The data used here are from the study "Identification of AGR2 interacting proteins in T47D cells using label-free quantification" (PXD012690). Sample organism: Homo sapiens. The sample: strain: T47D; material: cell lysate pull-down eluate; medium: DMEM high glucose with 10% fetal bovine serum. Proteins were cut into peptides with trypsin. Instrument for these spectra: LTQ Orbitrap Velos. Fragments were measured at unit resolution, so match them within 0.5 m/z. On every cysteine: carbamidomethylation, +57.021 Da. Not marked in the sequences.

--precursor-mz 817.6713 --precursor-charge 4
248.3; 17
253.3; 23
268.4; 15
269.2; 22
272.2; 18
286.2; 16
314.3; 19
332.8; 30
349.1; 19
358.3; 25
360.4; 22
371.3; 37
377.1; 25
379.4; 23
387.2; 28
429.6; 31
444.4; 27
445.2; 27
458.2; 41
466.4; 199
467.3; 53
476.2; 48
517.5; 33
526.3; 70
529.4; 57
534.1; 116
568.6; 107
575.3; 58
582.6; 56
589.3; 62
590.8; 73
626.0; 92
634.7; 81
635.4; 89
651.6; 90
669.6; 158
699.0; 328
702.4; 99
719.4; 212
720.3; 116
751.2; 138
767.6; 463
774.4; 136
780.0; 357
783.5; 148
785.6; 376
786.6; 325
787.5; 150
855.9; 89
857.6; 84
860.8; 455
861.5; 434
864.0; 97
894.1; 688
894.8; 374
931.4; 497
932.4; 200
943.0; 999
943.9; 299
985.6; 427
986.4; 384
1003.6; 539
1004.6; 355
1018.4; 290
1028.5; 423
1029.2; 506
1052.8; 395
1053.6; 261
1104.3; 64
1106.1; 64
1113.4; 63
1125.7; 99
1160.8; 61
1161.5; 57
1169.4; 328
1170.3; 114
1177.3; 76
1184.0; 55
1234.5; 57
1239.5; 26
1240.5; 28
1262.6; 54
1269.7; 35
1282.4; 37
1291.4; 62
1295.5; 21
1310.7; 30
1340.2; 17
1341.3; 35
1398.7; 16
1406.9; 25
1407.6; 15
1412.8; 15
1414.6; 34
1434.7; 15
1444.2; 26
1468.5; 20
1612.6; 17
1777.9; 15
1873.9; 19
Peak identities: none
Likeliest peptide: not identified